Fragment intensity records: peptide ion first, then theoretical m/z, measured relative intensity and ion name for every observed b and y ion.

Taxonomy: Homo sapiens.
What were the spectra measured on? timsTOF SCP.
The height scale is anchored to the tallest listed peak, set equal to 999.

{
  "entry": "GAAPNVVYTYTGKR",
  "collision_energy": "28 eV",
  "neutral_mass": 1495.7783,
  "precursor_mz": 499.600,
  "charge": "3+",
  "peak_list": [[360.235, 486, "y3"], [363.201, 673, "y6++"], [461.283, 606, "y4"], [494.267, 999, "y8++"], [543.801, 633, "y9++"], [600.822, 926, "y10++"], [624.346, 573, "y5"], [649.349, 833, "y11++"], [725.394, 486, "y6"], [873.446, 433, "b9"], [888.457, 586, "y7"], [987.526, 453, "y8"], [1086.594, 293, "y9"]]
}

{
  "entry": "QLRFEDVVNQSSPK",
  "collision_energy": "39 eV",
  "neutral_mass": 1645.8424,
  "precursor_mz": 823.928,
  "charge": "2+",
  "peak_list": [[244.166, 555, "y2"], [545.319, 999, "b4"], [546.288, 486, "y5"], [759.400, 458, "y7"], [789.389, 416, "b6"], [858.468, 333, "y8"], [888.457, 270, "b7"], [987.526, 486, "b8"], [1102.537, 125, "y10"]]
}

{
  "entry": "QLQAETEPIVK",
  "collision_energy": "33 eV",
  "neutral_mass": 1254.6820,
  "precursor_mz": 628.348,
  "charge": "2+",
  "peak_list": [[242.150, 261, "b2"], [246.181, 199, "y2"], [359.265, 118, "y3"], [370.208, 257, "b3"], [441.246, 171, "b4"], [456.318, 782, "y4"], [570.288, 214, "b5"], [585.361, 169, "y5"], [671.336, 201, "b6"], [686.408, 842, "y6"], [800.378, 60, "b7"], [815.451, 510, "y7"], [886.488, 999, "y8"], [897.431, 174, "b8"], [1014.547, 452, "y9"], [1109.584, 101, "b10"], [1127.631, 24, "y10"]]
}